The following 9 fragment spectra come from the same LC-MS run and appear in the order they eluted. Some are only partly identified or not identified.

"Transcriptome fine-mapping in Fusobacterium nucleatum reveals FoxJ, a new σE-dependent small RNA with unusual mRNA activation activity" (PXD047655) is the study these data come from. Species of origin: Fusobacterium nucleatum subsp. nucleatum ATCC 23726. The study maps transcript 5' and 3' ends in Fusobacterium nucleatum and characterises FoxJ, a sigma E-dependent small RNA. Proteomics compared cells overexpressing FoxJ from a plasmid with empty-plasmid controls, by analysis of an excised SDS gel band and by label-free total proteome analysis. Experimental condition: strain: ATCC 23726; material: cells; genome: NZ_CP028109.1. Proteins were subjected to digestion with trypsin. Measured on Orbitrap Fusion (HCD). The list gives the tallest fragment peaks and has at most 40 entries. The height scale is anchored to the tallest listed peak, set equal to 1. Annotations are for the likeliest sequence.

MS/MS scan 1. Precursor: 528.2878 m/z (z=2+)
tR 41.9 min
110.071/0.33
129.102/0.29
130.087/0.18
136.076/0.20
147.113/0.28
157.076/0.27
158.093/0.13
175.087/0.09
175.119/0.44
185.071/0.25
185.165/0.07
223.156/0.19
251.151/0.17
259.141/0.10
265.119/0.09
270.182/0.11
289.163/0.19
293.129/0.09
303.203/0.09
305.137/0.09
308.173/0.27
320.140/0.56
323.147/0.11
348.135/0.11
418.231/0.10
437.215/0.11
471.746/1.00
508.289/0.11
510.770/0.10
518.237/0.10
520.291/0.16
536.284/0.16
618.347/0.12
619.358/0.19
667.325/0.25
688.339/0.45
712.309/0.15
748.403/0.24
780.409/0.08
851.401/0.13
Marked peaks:
y1+	175.119
y4+	520.291
y5+	619.358
y6+	748.403
y7++	471.746
b2+	308.173
b3+	437.215
b4+	536.284
b5+	667.325
b6+	780.409
y1-NH3+	158.093
y2-NH3+	259.141
a4+	508.289
Imm-H	110.071
Call: IH(cam)EVMITR
Posterior probability: 0.75
Competing matches: other 0.25

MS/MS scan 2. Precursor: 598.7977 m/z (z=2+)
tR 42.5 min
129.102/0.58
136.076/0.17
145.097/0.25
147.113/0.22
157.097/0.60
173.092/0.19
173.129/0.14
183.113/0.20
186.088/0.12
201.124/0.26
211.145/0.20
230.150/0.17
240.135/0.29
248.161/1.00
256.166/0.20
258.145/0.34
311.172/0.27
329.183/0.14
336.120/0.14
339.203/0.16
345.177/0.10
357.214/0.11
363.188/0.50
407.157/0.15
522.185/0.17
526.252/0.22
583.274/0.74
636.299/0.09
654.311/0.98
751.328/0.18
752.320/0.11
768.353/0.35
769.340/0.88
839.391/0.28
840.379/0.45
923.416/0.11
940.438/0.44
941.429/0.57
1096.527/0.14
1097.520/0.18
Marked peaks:
y1+	147.113
y2+	248.161
y3+	363.188
y4+	526.252
y5+	583.274
y6+	654.311
y7+	769.340
y8+	840.379
y9+	941.429
y11+	1097.520
b2+	157.097
b3+	256.166
b4+	357.214
y2-H2O+	230.150
y3-H2O+	345.177
y6-H2O+	636.299
y7-H2O+	751.328
y9-H2O+	923.416
b4-H2O+	339.203
a2+	129.102
int. TA-CO	145.097
int. TA	173.092
int. VT-CO	173.129
int. VT-H2O	183.113
int. VT	201.124
int. GVT-H2O	240.135
int. GVT	258.145
int. GVTA	329.183
int. GYD	336.120
int. N(deam)AGY	407.157
Imm-Y	136.076
Call: VGVTAN(deam)AGYDTK
Posterior probability: 0.55
Competing matches: VGVTANAGYDTK via the M+1 peak 0.45
A deamidated peptide is hard to tell from a heavier isotope of the unmodified one.

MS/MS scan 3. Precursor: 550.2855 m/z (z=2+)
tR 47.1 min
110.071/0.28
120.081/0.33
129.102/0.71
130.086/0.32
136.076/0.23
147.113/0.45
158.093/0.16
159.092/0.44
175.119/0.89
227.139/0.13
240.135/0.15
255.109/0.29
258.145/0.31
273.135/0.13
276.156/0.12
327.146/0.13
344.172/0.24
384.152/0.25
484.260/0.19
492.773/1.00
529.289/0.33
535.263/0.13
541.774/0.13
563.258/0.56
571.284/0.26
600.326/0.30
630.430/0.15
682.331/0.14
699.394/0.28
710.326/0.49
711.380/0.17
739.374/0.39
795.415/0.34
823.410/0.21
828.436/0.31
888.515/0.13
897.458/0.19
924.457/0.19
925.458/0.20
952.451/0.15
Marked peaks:
y1+	175.119
y4+	529.289
y5+	600.326
y6+	699.394
y7+	828.436
y8++	492.773
b5+	571.284
b7+	739.374
b8+	925.458
y1-NH3+	158.093
y2-NH3+	344.172
y8-NH3++	484.260
b2-NH3+	255.109
b3-NH3+	384.152
a7+	711.380
a8+	897.458
parent-NH3++	541.774
int. APA	240.135
Imm-W	159.092
Call: DREVAPAWR
Posterior probability: 0.99
Bond coverage: 7 of 8
From protein: Major outer membrane protein (HMPREF0397_1003, D5RCR8)
Residues the ladder does not order: P6-A7

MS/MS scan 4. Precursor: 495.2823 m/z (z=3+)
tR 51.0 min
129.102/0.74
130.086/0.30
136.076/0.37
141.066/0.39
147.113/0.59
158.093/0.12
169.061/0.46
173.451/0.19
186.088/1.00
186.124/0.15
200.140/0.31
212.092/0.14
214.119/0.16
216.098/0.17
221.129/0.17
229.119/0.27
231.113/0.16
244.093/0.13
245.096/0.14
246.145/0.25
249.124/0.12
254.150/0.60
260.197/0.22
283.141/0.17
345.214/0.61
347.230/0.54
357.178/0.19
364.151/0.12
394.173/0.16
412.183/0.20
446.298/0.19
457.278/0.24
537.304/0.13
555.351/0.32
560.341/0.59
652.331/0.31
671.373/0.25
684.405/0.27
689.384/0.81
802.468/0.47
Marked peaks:
y1+	147.113
y3+	345.214
y5+	555.351
b5+	457.278
b8+	684.405
y1-H2O+	129.102
y1-NH3+	130.086
Call: KSGAIVAGPM(ox)PLPTK via the M+1 peak
Posterior probability: 0.80
Competing matches: other 0.20

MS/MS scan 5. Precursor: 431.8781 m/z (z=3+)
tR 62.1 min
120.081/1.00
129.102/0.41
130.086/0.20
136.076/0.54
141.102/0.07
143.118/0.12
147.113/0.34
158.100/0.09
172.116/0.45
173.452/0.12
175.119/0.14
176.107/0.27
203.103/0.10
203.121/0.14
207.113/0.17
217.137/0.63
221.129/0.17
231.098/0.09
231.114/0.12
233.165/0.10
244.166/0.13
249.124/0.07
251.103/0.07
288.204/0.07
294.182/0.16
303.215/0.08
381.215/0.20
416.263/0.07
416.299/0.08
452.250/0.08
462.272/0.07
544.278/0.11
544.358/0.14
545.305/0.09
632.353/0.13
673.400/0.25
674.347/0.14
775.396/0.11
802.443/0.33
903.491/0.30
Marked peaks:
y1+	147.113
y2+	294.182
y3+	381.215
y4+	544.278
b4+	462.272
y1-H2O+	129.102
y1-NH3+	130.086
Imm-F	120.081
Imm-Y	136.076
Call: KYGIDGDYSFK via the M+1 peak
Posterior probability: 0.99
Bond coverage: 5 of 10
From protein: Pyridine nucleotide-disulfide oxidoreductase (HMPREF0397_1349, D5RDR4)
Residues the ladder does not order: K1-I4, D5-D7

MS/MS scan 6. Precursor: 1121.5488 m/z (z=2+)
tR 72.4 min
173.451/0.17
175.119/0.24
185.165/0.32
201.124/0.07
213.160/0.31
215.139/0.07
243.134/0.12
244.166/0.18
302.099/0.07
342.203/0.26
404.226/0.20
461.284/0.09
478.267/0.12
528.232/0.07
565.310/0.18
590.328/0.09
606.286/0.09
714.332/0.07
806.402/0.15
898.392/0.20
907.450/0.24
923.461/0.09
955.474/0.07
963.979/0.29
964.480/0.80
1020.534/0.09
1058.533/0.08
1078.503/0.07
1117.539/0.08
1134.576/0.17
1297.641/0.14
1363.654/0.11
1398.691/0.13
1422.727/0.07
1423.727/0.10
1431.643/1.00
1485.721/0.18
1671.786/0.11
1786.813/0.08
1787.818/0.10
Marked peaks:
y1+	175.119
y4+	461.284
y5+	590.328
y7+	806.402
y8+	907.450
y9+	1020.534
y10+	1134.576
y11+	1297.641
y12+	1398.691
y13+	1485.721
y15+	1671.786
y16+	1786.813
b2+	213.160
b3+	342.203
a2+	185.165
int. DGE	302.099
y16+ 13C	1787.818
Call: VIEIDGESTYNLTSEEASKR via the M+1 peak
Posterior probability: 0.70
Competing matches: IVEIDGESTYNLTSEEASKR via the M+1 peak 0.25
More than one sequence is compatible with the scan.

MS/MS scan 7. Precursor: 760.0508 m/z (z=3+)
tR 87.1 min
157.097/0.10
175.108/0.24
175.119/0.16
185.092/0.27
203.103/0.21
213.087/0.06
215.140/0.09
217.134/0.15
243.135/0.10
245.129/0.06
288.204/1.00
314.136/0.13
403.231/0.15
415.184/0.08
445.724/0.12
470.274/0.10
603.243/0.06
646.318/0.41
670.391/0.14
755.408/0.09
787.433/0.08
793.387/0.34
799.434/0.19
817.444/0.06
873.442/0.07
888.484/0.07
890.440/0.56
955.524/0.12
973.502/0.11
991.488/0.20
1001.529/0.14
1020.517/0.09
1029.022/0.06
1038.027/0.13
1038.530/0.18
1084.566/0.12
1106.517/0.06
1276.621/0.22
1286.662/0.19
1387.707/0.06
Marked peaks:
y1+	175.119
y2+	288.204
y3+	403.231
y6+	646.318
y7+	793.387
y8+	890.440
y8++	445.724
y9+	991.488
y10+	1106.517
y12+	1276.621
y16++	873.442
y18++	973.502
y19++	1038.027
b2+	203.103
b7+	787.433
b9+	1001.529
b12+	1286.662
b13+	1387.707
y19-H2O++	1029.022
b2-H2O+	185.092
b3-H2O+	314.136
b4-H2O+	415.184
a2+	175.108
int. PF-CO	217.134
int. PF	245.129
int. VRVN(deam)	470.274
int. PFGADD	603.243
y19++ 13C	1038.530
Call: TTETVVRVN(deam)GLDTPFGADDIR via the M+1 peak
Posterior probability: 0.90
Bond coverage: 13 of 20
From protein: Citrate lyase subunit beta (citE, D5RB16)
Residues the ladder does not order: T4-V5, V6-R7, V8-N9, G10-L11, G16-D18

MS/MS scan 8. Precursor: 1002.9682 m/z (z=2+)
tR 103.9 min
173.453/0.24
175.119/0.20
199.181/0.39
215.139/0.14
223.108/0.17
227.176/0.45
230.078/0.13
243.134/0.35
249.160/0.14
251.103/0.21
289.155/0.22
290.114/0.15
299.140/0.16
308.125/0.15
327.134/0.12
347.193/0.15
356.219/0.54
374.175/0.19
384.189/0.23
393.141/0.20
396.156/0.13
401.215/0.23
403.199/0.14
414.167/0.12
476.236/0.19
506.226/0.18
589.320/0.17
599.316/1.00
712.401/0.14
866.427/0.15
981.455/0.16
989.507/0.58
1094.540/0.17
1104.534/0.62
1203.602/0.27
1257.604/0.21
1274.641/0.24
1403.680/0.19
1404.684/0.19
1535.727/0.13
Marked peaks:
y3+	347.193
y4+	476.236
y5+	589.320
y7+	866.427
y8+	981.455
y9+	1094.540
y10+	1257.604
b4-H2O+	403.199
Call: IGYSYYYLDNYLEAEK via the M+1 peak
Posterior probability: 0.70
Competing matches: IGYSYYYLDNYLEEAK via the M+1 peak 0.20
More than one sequence is compatible with the scan.

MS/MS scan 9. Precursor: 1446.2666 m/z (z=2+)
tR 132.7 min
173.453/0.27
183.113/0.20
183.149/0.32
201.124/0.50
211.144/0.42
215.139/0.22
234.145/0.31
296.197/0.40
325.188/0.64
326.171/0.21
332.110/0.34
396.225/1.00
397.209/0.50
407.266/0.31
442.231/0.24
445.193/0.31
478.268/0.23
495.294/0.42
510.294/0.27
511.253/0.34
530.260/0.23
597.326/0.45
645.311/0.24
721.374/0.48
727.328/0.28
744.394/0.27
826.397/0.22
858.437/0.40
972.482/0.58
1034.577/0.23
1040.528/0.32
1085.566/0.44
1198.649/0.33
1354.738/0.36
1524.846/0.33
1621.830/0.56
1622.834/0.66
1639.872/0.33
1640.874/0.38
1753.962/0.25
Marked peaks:
y2+	234.145
y3+	397.209
y4+	510.294
y5+	597.326
y6+	744.394
y7+	858.437
y8+	972.482
y9+	1085.566
y10+	1198.649
y12+	1354.738
y14+	1524.846
y15+	1639.872
b2+	201.124
b6+	645.311
b10+	1040.528
y15-NH3+	1622.834
b2-H2O+	183.113
b3-H2O+	296.197
int. PL-CO	183.149
int. PL	211.144
int. TI	215.139
int. PLN	325.188
int. DPL	326.171
int. SED	332.110
int. PLNA	396.225
int. ISED	445.193
int. PLNAV	495.294
int. FSLY	511.253
y15+ 13C	1640.874
Call: VTISEDPLNAVIN(deam)GIGVLLNNFSLYSK
Posterior probability: 0.99
Bond coverage: 15 of 26
From protein: Cell shape-determining protein MreB (ppx, D5RDX3)
Residues the ladder does not order: V1-T2, I3-D6, P7-A10, V11-I12, G14-I15, G16-V17, S26-K27